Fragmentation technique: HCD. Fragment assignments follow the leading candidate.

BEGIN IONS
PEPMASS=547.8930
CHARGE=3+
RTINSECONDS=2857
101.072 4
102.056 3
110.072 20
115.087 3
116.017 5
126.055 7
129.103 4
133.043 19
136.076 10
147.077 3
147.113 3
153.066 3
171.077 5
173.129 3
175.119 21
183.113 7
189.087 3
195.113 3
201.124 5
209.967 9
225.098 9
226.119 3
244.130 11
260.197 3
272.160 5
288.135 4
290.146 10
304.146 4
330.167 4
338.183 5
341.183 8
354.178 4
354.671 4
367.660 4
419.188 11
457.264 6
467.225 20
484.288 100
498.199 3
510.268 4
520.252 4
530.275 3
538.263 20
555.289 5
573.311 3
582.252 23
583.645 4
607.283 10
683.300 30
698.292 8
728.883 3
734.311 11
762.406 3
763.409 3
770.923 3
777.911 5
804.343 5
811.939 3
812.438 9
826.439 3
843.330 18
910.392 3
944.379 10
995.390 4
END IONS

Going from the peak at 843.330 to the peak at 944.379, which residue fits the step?
The interval measures 101.049 and matches threonine (T), residue mass 101.048.

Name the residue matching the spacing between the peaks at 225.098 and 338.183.
That is a gap of 113.085, so it matches leucine or isoleucine (L/I) (residue mass 113.084).

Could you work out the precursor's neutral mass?
It comes to 1640.657 Da, via (m/z − 1.00728) × 3.

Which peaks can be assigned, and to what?
175.119: y1 +R
290.146: y2 +D
419.188: y3 +E
582.252: y4 +Y
683.300: y5 +T
843.330: y6 +C(+57.02)
944.379: y7 +T
225.098: b2 +HS
338.183: b3 +L
467.225: b4 +E
538.263: b5 +A
698.292: b6 +C(+57.02)
520.252: b5-H2O
510.268: a5
330.167: int(SLE)
102.056: imm E
110.072: imm H
133.043: imm C(cam)
136.076: imm Y

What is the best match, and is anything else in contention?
{"HSLEAC(+57.02)TC(+57.02)TYEDR": "99%"}